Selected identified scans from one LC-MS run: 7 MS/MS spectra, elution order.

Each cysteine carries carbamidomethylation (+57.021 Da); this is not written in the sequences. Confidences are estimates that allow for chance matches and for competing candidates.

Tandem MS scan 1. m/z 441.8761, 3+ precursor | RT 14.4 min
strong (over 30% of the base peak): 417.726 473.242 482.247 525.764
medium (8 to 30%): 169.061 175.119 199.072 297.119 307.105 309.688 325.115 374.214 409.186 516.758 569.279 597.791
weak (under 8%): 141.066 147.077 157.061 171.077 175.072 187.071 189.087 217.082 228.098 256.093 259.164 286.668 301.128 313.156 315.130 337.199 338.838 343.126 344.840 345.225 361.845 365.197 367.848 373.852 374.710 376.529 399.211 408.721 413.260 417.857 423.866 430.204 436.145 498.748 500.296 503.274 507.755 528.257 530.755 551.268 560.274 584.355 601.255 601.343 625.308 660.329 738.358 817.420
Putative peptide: EGSSESETSVRR [0.99]
PTMs: none; Order not shown by the fragments: S9-R11
Annotation: 417.726 -> y7^2, 482.247 -> y8^2, 525.764 -> y9^2, 473.242 -> y8-18^2, 569.279 -> y10^2, 309.688 -> y5^2, 597.791 -> y11^2, 175.119 -> y1, 516.758 -> y9-18^2, 374.214 -> y6^2, 199.072 -> internal SE-18, 169.061 -> b2-18, 217.082 -> internal SE, 147.077 -> internal SS-28, 601.343 -> y5-17, 189.087 -> internal TS, 256.093 -> b3-18, 500.296 -> y4-17, 560.274 -> y10-18^2, 408.721 -> y7-18^2, 157.061 -> internal SS-18, 343.126 -> b4-18, 259.164 -> y4^2, 817.420 -> y7-17, 175.072 -> internal SS, 171.077 -> internal TS-18, 413.260 -> y3-17, 187.071 -> b2

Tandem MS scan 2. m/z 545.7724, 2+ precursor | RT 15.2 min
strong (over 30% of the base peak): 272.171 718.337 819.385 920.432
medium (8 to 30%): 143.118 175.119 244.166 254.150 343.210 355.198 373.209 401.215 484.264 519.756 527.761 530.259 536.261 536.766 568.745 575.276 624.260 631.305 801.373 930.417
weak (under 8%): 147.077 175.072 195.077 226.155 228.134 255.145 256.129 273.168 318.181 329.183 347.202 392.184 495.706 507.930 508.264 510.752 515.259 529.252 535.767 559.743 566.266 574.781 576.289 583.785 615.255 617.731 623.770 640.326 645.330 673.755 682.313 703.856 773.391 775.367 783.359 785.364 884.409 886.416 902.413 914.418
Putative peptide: (+42.01)-KTTSTEEPR [0.99]
PTMs: acetylation on the N-terminus; Order not shown by the fragments: none
Annotation: 920.432 -> y8, 272.171 -> y2, 718.337 -> y6, 244.166 -> a2, 631.305 -> y5, 175.119 -> y1, 536.766 -> precursor-18^2, 254.150 -> b2-18, 143.118 -> a1, 373.209 -> b3, 401.215 -> y3, 530.259 -> y4, 355.198 -> b3-18, 255.145 -> y2-17

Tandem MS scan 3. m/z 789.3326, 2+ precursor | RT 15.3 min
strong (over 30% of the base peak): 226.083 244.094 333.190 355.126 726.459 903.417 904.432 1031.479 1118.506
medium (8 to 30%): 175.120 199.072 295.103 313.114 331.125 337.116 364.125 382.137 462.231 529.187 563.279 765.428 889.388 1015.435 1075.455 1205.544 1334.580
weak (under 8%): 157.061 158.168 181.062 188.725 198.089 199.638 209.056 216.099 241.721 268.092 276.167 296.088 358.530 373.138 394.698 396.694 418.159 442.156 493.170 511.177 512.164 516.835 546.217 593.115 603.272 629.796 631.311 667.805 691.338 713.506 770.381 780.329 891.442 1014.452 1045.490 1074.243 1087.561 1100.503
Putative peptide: (+42.01)-ENSSSQDPQTEGTR [0.90]
PTMs: acetylation on the N-terminus; Order not shown by the fragments: E1-S3
Annotation: 903.417 -> y8, 1118.506 -> y10, 355.126 -> b3-18, 333.190 -> y3, 244.094 -> internal QD, 1031.479 -> y9, 563.279 -> y5, 1205.544 -> y11, 462.231 -> y4, 175.120 -> y1, 529.187 -> b5-18, 313.114 -> internal SQD-18, 331.125 -> internal SQD, 216.099 -> internal SQ, 770.381 -> y7-18, 418.159 -> internal SSQD, 780.329 -> precursor-18^2, 276.167 -> y2, 1014.452 -> y9-17, 1100.503 -> y10-18, 373.138 -> b3, 442.156 -> b4-18, 603.272 -> y11^2, 691.338 -> y6, 394.698 -> y7^2, 268.092 -> b2-18, 198.089 -> internal SQ-18

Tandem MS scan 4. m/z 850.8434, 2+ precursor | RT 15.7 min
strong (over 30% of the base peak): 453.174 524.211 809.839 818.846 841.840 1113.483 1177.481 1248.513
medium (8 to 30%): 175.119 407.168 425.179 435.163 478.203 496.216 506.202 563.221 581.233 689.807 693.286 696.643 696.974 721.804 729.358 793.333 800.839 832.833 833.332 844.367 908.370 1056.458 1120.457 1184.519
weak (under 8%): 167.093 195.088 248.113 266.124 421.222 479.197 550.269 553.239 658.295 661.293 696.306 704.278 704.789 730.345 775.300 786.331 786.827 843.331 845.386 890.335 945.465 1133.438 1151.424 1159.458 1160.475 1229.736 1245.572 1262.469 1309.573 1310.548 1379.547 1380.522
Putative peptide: EEGHAGPDDNEEVM(+15.99)R [0.99]
PTMs: oxidation on M14; Order not shown by the fragments: P7-D8, D9-E11
Annotation: 841.840 -> precursor-18^2, 818.846 -> precursor-64^2, 1177.481 -> y10, 524.211 -> b5, 1113.483 -> y10-64, 1248.513 -> y11, 453.174 -> b4, 435.163 -> b4-18, 1184.519 -> y11-64, 721.804 -> y13^2, 1120.457 -> y9, 425.179 -> a4, 506.202 -> b5-18, 581.233 -> b6, 496.216 -> a5, 908.370 -> y7, 693.286 -> y12^2, 1056.458 -> y9-64, 689.807 -> y13-64^2, 563.221 -> b6-18, 729.358 -> y6-64, 175.119 -> y1, 661.293 -> y5-18, 890.335 -> b9-18, 553.239 -> a6, 786.827 -> y14^2 isotope, 266.124 -> internal GHA, 786.331 -> y14^2, 167.093 -> internal GH-28, 195.088 -> internal GH, 421.222 -> y3, 775.300 -> b8-18, 1159.458 -> y10-18, 1379.547 -> b13, 1262.469 -> b12-18, 550.269 -> y4, 1151.424 -> b11

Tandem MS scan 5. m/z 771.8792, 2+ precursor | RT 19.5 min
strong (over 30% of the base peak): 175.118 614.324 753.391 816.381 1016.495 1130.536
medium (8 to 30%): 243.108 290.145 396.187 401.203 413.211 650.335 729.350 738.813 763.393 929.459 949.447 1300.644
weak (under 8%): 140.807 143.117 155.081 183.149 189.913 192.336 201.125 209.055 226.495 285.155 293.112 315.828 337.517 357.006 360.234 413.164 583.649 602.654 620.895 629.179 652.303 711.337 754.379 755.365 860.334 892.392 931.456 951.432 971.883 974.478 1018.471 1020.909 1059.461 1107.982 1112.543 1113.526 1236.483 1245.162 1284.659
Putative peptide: NQK(+42.01)NSLSDPNIDR [0.95]
PTMs: acetylation on K3; Order not shown by the fragments: N1-Q2, P9-I11
Annotation: 614.324 -> y5, 1130.536 -> y10, 1016.495 -> y9, 816.381 -> y7, 175.118 -> y1, 413.211 -> b3, 1300.644 -> y11, 729.350 -> y6, 929.459 -> y8, 243.108 -> b2, 290.145 -> y2, 396.187 -> b3-17, 285.155 -> internal K(+42.01)N, 711.337 -> y6-18, 143.117 -> immonium K(ac), 201.125 -> internal SL

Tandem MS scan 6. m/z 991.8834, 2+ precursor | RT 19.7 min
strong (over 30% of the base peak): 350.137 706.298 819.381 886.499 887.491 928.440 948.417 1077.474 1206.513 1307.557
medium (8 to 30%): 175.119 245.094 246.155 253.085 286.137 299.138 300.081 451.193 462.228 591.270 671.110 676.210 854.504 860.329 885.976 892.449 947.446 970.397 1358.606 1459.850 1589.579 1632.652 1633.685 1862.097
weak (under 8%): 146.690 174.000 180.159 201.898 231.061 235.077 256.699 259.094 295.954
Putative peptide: DSDDDQTEEQ(+0.98)LDESEAR [0.99]
PTMs: deamidation on Q10; Order not shown by the fragments: D1-Q6, S14-E15
Annotation: 706.298 -> y6, 1307.557 -> y11, 1077.474 -> y9, 1206.513 -> y10, 948.417 -> y8, 819.381 -> y7, 175.119 -> y1, 591.270 -> y5, 462.228 -> y4, 676.210 -> b6, 246.155 -> y2, 300.081 -> b3-18, 231.061 -> internal DD, 259.094 -> internal EE

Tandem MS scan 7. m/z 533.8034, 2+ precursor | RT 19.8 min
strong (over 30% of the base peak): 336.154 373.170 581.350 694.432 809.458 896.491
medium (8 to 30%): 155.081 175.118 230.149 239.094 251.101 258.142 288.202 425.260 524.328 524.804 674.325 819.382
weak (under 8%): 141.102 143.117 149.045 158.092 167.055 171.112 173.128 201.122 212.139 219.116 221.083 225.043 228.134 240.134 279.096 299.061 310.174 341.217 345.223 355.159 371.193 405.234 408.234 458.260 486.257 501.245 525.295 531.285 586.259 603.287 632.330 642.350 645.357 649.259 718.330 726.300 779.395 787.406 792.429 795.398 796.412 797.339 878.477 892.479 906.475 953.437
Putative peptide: (+42.01)-KSDLGVHLR [0.99]
PTMs: acetylation on the N-terminus; Order not shown by the fragments: none
Annotation: 581.350 -> y5, 809.458 -> y7, 896.491 -> y8, 694.432 -> y6, 373.170 -> b3, 425.260 -> y3, 175.118 -> y1, 230.149 -> a2, 258.142 -> b2, 288.202 -> y2, 524.328 -> y4, 355.159 -> b3-18, 143.117 -> a1, 458.260 -> a4, 240.134 -> b2-18, 878.477 -> y8-18, 792.429 -> y7-17, 408.234 -> y3-17, 892.479 -> b8, 171.112 -> b1, 779.395 -> b7, 405.234 -> y7^2, 158.092 -> y1-17, 486.257 -> b4

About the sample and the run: Biological source: Homo sapiens. A COFRADIC protocol is applied to enrich ubiquitinated peptides from a native human Jurkat cell lysate and map endogenous ubiquitination sites without tagged ubiquitin or remnant antibodies. A single lysate was processed and its COFRADIC fractions were analysed separately by LC-MS/MS. Experimental condition: run type: fraction series; strain: Jurkat; material: cell lysate; extract: ubiquitinated peptides (COFRADIC enrichment); method: Q Exactive. The digesting enzyme was trypsin. Ion dissociation was performed by HCD.